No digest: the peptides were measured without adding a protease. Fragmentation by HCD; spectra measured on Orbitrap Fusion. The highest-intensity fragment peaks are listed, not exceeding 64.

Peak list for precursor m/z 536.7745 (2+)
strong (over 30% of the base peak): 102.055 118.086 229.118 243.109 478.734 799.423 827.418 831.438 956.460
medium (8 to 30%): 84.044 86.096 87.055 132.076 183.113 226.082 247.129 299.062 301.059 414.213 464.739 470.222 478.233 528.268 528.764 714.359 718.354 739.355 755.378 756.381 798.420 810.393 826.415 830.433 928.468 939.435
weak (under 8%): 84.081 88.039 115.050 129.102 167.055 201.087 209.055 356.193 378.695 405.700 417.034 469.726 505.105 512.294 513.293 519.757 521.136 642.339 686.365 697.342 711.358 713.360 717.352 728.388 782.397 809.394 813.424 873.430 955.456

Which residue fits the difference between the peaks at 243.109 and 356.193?
The residue mass of leucine or isoleucine (L/I) is 113.084, which matches the gap of 113.084.

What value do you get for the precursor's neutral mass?
Taking the proton mass 1.00728 off the m/z and then multiplying by 2 gives 1071.534 Da.

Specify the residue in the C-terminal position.
Valine (V)

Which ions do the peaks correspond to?
118.086 y1; 247.129 y2; 717.352 y6; 830.433 y7; 243.109 b2; 356.193 b3; 512.294 b4; 755.378 b6; 826.415 b7; 955.456 b8; 478.233 b8 2+; 229.118 y2-H2O; 226.082 b2-NH3; 809.394 b7-NH3; 87.055 a1; 798.420 a7; 84.044 immonium E-H2O; 86.096 immonium L/I; 102.055 immonium E

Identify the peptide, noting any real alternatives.
1. NQIRENAEV [99%]

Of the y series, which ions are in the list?
y1, y2, y6 and y7.

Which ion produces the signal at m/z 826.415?
What appears at m/z 826.415 is b7, namely the first 7 residues (NQIRENA), charge 1+.

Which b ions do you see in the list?
b2, b3, b4, b6, b7 and b8.